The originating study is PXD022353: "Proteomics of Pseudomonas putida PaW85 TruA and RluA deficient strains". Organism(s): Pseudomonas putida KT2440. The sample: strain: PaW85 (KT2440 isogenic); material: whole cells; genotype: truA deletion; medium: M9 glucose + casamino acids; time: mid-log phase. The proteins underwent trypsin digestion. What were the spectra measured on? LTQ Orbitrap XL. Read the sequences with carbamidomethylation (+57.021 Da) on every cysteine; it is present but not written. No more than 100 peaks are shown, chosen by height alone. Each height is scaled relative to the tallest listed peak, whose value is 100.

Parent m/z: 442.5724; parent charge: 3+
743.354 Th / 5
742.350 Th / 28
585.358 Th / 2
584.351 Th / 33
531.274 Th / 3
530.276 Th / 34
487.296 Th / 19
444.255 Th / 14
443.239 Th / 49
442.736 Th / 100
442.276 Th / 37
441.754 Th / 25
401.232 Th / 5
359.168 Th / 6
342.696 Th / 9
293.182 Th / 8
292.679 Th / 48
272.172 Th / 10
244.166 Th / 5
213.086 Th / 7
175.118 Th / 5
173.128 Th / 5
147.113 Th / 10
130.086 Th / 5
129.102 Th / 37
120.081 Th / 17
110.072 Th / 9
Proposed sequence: RMIEPDPSKPR
Match probability: 99%
Formula: C56H96N18O17S
Mass error: +2.4 ppm
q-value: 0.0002
Source protein: DNA-binding dual transcriptional regulator OmpR (ompR, Q88R87)
Taxon: Pseudomonas putida
Fragment ions: 175.118 = y1, 213.086 = internal-PD, 272.172 = y2, 292.679 = y5²⁺, 293.182 = y5²⁺ iso1, 401.232 = b3, 487.296 = y4, 530.276 = b4, 584.351 = y5, 585.358 = y5 iso1, 742.350 = b6, 743.354 = b6 iso1